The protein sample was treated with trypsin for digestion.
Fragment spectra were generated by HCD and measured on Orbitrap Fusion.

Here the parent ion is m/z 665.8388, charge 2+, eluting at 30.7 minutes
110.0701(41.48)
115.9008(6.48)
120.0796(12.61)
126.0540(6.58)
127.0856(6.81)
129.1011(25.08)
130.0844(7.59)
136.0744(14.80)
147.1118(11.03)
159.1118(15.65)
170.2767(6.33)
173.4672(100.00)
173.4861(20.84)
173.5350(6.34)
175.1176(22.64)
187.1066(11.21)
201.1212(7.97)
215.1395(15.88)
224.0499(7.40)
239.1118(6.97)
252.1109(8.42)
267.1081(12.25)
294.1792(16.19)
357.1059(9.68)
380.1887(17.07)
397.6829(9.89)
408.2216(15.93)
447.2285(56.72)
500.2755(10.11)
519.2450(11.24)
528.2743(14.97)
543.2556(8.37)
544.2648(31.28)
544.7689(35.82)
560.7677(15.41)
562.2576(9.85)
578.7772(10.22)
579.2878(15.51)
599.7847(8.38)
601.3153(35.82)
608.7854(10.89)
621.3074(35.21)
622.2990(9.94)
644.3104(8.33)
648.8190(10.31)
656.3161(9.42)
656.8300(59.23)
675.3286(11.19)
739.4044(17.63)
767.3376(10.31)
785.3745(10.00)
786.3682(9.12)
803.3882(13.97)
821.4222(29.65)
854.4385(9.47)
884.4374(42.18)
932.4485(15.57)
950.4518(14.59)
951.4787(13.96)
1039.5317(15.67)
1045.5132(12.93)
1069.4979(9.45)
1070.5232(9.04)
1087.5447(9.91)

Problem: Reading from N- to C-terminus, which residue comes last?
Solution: It is arginine (R).

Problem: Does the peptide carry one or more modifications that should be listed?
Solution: No, there is none to report.

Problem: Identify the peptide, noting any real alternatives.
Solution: ERLEQLDANSR
Conf.: 0.99

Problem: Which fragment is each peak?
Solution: 175.1176 -> y1 | 447.2285 -> y4 | 562.2576 -> y5 | 675.3286 -> y6 | 803.3882 -> y7 | 932.4485 -> y8 | 1045.5132 -> y9 | 601.3153 -> y10 2+ | 528.2743 -> b4 | 884.4374 -> b7 | 1069.4979 -> b9 | 578.7772 -> b10 2+ | 785.3745 -> y7-H2O | 786.3682 -> y7-NH3 | 500.2755 -> a4 | 656.8300 -> precursor-H2O 2+

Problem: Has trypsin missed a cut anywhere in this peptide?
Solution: After R2; 1 in total.

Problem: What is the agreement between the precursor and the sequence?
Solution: The calculated m/z is 665.8391, so the error is -0.5 ppm.